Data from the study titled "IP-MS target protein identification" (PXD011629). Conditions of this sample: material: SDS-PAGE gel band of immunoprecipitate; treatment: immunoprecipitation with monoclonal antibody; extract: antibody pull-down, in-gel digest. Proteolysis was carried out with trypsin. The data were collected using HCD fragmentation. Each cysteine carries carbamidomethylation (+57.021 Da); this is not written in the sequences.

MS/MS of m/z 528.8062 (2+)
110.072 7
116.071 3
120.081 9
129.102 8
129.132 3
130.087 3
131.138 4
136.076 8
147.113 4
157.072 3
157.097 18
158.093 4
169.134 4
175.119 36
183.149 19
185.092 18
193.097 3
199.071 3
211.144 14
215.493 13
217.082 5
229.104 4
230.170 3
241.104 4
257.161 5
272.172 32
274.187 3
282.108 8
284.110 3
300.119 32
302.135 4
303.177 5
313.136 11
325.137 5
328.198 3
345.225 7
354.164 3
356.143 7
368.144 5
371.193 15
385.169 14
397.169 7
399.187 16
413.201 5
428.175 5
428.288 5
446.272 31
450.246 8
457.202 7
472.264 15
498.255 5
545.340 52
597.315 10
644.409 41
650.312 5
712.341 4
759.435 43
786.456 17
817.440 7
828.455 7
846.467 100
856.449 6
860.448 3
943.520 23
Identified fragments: y1 175.119, y2 274.187, y3 345.225, y4 446.272, y5 545.340, y6 644.409, y7 759.435, y8 846.467, y9 943.520, y9^2 472.264, b2 211.144, b4 413.201, y1-NH3 158.093, y2-NH3 257.161, y3-NH3 328.198, y8-H2O 828.455, a2 183.149, int. PS-CO 157.097, int. PS 185.092, int. PSD-H2O 282.108, int. PSD 300.119, int. SDV 302.135, int. PSDV 399.187, int. PSDVV 498.255
Likeliest peptide: LPSDVVTAVR
Posterior probability: 99%
Close rivals: nothing close
Chemical formula: C46H81N13O15; Precursor mass error: +0.3 ppm; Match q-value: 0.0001; Protein match: Ornithine aminotransferase, mitochondrial (OAT, P04181); Residues: 363-372; Organism: Homo sapiens; Measured neutral mass: 1055.598 Da; Order taken from the database: none